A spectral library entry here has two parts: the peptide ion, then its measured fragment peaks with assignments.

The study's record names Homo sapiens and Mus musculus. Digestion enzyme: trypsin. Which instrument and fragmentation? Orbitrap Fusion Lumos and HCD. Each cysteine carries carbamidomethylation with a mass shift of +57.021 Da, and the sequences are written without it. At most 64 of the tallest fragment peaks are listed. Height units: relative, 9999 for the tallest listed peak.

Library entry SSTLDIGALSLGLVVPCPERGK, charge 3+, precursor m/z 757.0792
"1411.77","1306" <y13>;"1324.74","891" <y12>;"1211.66","3242" <y11>;"1154.63","723" <y10>
"1052.51","514";"1048.58","717";"1041.55","2790" <y9>;"998.06","1131" <y19++ isotope>
"997.56","804" <y19++>;"942.48","4318" <y8>;"941.02","2951" <y18++>;"906.44","610"
"883.50","1839" <y17++>;"847.74","404";"843.41","9999" <y7>;"840.25","409"
"840.06","852";"839.85","1078";"839.65","745";"837.91","673"
"826.96","4216" <y16++>;"798.45","544" <y15++>;"763.43","825" <y14++ isotope>;"762.93","657" <y14++>
"754.13","495";"753.99","640";"753.84","1832";"753.70","906"
"753.56","1019";"732.02","453";"712.69","2159";"711.44","506"
"706.39","734" <y13++>;"635.31","903";"634.81","790";"606.33","413" <y11++>
"586.33","1015" <y5>;"504.23","1177" <b5>;"486.22","947" <b5-H2O>;"481.28","419"
"470.30","397";"470.26","501";"468.21","842";"442.27","429"
"424.26","489";"422.21","1179" <y7++>;"371.19","1114" <b4-H2O>;"360.24","398" <y3>
"357.18","482" <internal-DIGA>;"330.17","1628" <internal-TLD>;"312.16","641" <internal-TLD-H2O>;"311.17","399"
"276.12","568" <b3>;"258.11","2932" <b3-H2O>;"242.15","549" <internal-IGA>;"240.10","1199"
"215.14","668" <internal-TL>;"201.12","701" <internal-LS>;"197.13","440" <internal-VP>;"187.14","1346" <internal-TL-CO>
"178.28","1938";"175.07","463" <b2>;"147.11","443" <y1>;"147.08","446" <a2>
Estimated confidence: 99%

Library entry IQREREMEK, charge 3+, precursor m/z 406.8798
"960.43","251";"942.41","489";"926.45","393" <b7-NH3>;"925.39","290"
"832.37","211";"814.36","296";"813.37","319";"795.41","793" <b6-NH3>
"786.36","216";"682.33","297";"601.30","486";"553.28","1105" <y8++>
"545.77","6743";"545.28","2379";"544.76","2137" <y8-NH3++>;"544.27","766" <y8-H2O++>
"536.76","8223" <b8++>;"536.25","926";"535.76","1037";"535.26","791"
"528.25","435" <b8-NH3++>;"527.76","297" <b8-H2O++>;"527.30","279" <b4>;"527.25","291"
"526.75","278";"522.77","9999";"519.25","267";"518.24","246"
"514.26","301";"513.76","238";"489.23","461";"481.25","604"
"480.73","415" <y7-NH3++>;"480.22","412";"472.24","2860" <b7++>;"471.75","318"
"466.23","369";"458.25","2178";"428.24","489";"425.73","365"
"423.20","211";"422.80","328";"400.88","514" <p-H2O+++>;"398.25","232" <b3>
"398.21","445" <b6-NH3++>;"395.20","242";"392.73","1456";"384.21","242"
"371.21","360";"346.67","294" <y5++>;"342.20","823" <b5++>;"328.20","250"
"305.83","244";"289.83","646";"277.18","595";"276.16","313" <y2>
"275.13","240";"258.15","530" <y2-H2O>;"242.15","242" <b2>;"240.13","655"
"178.28","297";"178.27","236";"156.08","376";"147.11","1899" <y1>
Estimated confidence: 99%

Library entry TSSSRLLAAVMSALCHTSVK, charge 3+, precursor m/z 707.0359
"1275.67","983" <b13>;"1232.62","643" <y11>;"1133.54","5510" <y10>;"1126.73","571"
"1126.52","600";"1117.60","1692" <b11>;"1115.53","593" <y10-H2O>;"1002.50","8742" <y9>
"986.56","9152" <b10>;"984.50","833" <y9-H2O>;"982.17","552";"978.00","697" <b19-H2O++>
"966.51","741";"958.57","915" <a10>;"937.47","638" <b18++>;"928.47","707" <b18-H2O++>
"919.00","993";"918.75","833";"915.47","3282" <y8>;"901.24","1652"
"900.99","1501";"900.74","988";"896.98","512";"893.95","695" <b17++>
"887.49","9999" <b9>;"872.48","638";"872.23","688";"844.44","4464" <y7>
"844.21","2345";"843.96","1846";"843.71","862";"838.39","527"
"822.45","929";"822.20","588";"816.46","1892" <b8>;"793.70","573"
"745.42","930" <b7>;"731.35","4315" <y6>;"701.37","2553" <p-NH3+++>;"701.04","1401" <p-H2O+++>
"692.70","584";"593.82","1043" <b12-H2O++>;"571.32","1404" <y5>;"567.28","2062" <y10++>
"559.31","514" <b11++>;"501.76","1690" <y9++>;"493.79","2292" <b10++>;"479.79","814"
"458.24","1014" <y8++>;"444.25","2807" <b9++>;"435.25","840" <b9-H2O++>;"434.26","1340" <y4>
"430.25","618";"422.72","911" <y7++>;"408.73","1202" <b8++>;"348.12","517"
"333.21","880" <y3>;"230.08","771";"201.12","696";"178.28","1061"
"178.27","619";"174.06","512";"147.11","1598" <y1>;"146.06","578"
Estimated confidence: 99%

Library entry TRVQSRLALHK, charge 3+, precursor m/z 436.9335
"1025.62","763" <b9>;"1008.59","969" <b9-NH3>;"895.51","493" <b8-NH3>;"745.42","800"
"744.43","356";"733.31","595";"728.39","1451";"727.41","4447"
"715.30","349";"699.41","1035";"632.26","5187";"630.38","353"
"616.38","966";"615.24","382";"599.35","4078";"590.85","6854"
"590.36","622";"589.26","546";"581.84","9827" <b10++>;"573.33","492" <b10-NH3++>
"571.36","727";"568.84","422";"567.85","5937";"560.28","478"
"559.84","764";"545.83","390";"526.32","473" <y9++>;"522.32","1399"
"513.31","6222" <b9++>;"506.34","808";"499.32","4965";"492.82","310"
"486.27","3005";"485.28","367" <b4>;"456.77","1542" <b8++>;"442.30","9999"
"433.78","1277";"430.93","8131" <p-H2O+++>;"428.75","2041";"416.25","470"
"405.75","765";"394.24","1093";"393.91","369";"388.26","311"
"388.23","642";"378.90","340";"378.25","4593";"371.58","864"
"370.23","1222";"369.24","346" <y6++>;"364.71","641" <b6++>;"357.22","364" <b3>
"329.16","395";"284.17","480" <y2>;"266.16","499" <y2-H2O>;"258.14","671"
"257.16","305";"241.13","523" <b2-NH3>;"240.13","680";"230.15","364"
"227.11","479";"178.28","621";"156.08","629";"147.11","3970" <y1>
Estimated confidence: 99%